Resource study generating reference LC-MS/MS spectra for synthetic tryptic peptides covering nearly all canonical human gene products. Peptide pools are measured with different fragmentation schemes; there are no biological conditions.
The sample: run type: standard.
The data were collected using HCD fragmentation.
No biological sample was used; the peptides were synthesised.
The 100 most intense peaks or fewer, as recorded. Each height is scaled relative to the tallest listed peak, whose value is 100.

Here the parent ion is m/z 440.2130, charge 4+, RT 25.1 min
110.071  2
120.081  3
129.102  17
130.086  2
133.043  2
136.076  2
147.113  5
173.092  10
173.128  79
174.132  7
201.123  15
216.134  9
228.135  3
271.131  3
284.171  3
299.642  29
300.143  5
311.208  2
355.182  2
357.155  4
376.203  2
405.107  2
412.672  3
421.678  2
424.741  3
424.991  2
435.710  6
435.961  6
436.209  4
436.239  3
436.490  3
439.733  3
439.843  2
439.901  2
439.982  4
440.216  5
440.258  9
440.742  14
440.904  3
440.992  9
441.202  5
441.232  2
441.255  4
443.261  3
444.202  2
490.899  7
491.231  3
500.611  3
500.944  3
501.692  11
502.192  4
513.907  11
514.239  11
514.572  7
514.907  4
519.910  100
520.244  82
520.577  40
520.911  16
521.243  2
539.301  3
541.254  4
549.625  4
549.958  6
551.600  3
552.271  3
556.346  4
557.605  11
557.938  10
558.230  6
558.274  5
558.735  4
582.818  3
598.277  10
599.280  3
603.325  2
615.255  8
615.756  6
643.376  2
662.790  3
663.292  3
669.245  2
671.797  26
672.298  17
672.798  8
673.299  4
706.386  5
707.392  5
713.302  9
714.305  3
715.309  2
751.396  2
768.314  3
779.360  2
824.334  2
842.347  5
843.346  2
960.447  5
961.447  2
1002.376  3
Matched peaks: y1 +K at 147.113 | y2 +H at 284.171 | y3 +C[+57.0215] at 444.202 | y4 +P at 541.254 | y4^2+ at 271.131 | y5 +G at 598.277 | y5^2+ at 299.642 | y6 +D at 713.302 | y6^2+ at 357.155 | y7 +E at 842.347 | y7^2+ at 421.678 | y8 +C[+57.0215] at 1002.376 | y8^2+ at 501.692 | y9^2+ +L at 558.230 | y10^2+ +N at 615.255 | y11^2+ +L at 671.797 | y12^3+ +K at 490.899 | y13^2+ +S at 779.360 | y13^3+ at 519.910 | y14^3+ +L at 557.605 | b2 +SL at 201.123 | b6 at 643.376 | y1-18 at 129.102 | y1-17 at 130.086 | y7-18 at 824.334 | y7-18^2+ at 412.672 | y11-18^2+ at 662.790 | a2 at 173.128 | precursor-18^4+ at 435.710 | precursor-17^4+ at 435.961 | precursor^4+ at 440.216 | internal SK at 216.134 | internal LN at 228.135 | internal C[+57.0215]ED at 405.107 | internal SKLN at 443.261 | Imm-H at 110.071 | Imm-C(cam) at 133.043 | a2 M+1 at 174.132 | y5^2+ M+1 at 300.143 | precursor-17^4+ M+1 at 436.209 | y12^3+ M+1 at 491.231 | y8^2+ M+1 at 502.192 | y13^3+ M+1 at 520.244 | y13^3+ M+2 at 520.577 | y13^3+ M+3 at 520.911 | y14^3+ M+1 at 557.938 | y14^3+ M+2 at 558.274 | y9^2+ M+1 at 558.735 | y5 M+1 at 599.280 | y10^2+ M+1 at 615.756 | y11-18^2+ M+1 at 663.292 | y11^2+ M+1 at 672.298 | y11^2+ M+2 at 672.798 | y11^2+ M+3 at 673.299 | y6 M+1 at 714.305 | y6 M+2 at 715.309 | y7 M+1 at 843.346
Best hit: SLSKLNLC[+57.0215]EDGPC[+57.0215]HK 99%
PTMs: carbamidomethylation on C8 and carbamidomethylation on C13; Formula: C72H120N22O25S2; Calculated mass: 1756.8236 Da; Error: -0.4 ppm; Share of listed intensity explained: 78%; Backbone bonds with an ion: 14 of 14; Order taken from the database: none